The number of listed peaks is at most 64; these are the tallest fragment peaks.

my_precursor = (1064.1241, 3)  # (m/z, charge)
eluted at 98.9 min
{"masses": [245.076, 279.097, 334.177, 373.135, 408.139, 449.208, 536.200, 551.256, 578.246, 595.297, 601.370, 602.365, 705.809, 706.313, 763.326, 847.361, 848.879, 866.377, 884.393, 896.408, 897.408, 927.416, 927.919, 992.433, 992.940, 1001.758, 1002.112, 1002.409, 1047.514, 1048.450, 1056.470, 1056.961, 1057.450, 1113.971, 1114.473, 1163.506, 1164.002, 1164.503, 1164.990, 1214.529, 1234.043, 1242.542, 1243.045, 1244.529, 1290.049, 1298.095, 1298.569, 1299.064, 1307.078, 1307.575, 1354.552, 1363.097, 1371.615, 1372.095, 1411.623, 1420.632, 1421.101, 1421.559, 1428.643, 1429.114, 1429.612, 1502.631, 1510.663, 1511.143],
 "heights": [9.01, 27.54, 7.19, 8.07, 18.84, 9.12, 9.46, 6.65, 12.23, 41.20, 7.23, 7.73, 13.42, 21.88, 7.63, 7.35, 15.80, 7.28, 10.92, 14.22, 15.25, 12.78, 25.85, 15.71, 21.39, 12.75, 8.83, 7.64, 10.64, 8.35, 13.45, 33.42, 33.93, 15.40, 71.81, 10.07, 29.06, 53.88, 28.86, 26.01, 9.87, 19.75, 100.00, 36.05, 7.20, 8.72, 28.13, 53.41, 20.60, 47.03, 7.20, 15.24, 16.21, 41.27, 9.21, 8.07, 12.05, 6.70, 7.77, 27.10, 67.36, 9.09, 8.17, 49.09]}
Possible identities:
- AVYDEQGTVDEESAGLDQ[+0.9840]DRDWDAYWR - 85%
Mods: deamidation on Q18
Formula: C137H192N36O53
Calculated monoisotopic mass: 3189.3435 Da
Error: +2.2 ppm
Explained intensity: 65%
Measured neutral mass: 3189.350 Da
Order not fixed by the main ion series: A1-V2, G15-D17, Q18-D21, W22-D23, A24-R27
Peak labels: 595.30: y4 | 896.41: y6 +WD | 1411.62: y10 | 848.88: y13 2+ +GLD | 884.39: y14 2+ +A | 927.92: y15 2+ +S | 992.43: y16 2+ +E | 1056.96: y17 2+ +E | 1114.47: y18 2+ +D | 1164.00: y19 2+ +V | 1214.53: y20 2+ +T | 1243.05: y21 2+ +G | 1307.08: y22 2+ +Q | 1371.62: y23 2+ +E | 1429.11: y24 2+ +D | 1510.66: y25 2+ +Y | 334.18: b3 +AVY | 449.21: b4 +D | 578.25: b5 +E | 706.31: b6 +Q | 763.33: b7 +G | 1048.45: y17-NH3 2+ | 1234.04: y21-H2O 2+ | 1298.57: y22-NH3 2+ | 1363.10: y23-NH3 2+ | 847.36: b8-NH3 | 1290.05: b23-NH3 2+ | 536.20: internal YDEQ | 897.41: y6 13C | 992.94: y16 2+ 13C | 1164.50: y19 2+ 13C | 1299.06: y22-NH3 2+ 13C | 1307.58: y22 2+ 13C | 1429.61: y24 2+ 13C

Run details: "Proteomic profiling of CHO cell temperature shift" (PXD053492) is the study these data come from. Sample origin: Cricetulus griseus. Sample conditions: strain: CHO-K1 (monoclonal antibody producing); material: cells; medium: SFM-II; treatment: 37 °C (no shift). Protease used: trypsin. Setup: Orbitrap Eclipse, HCD.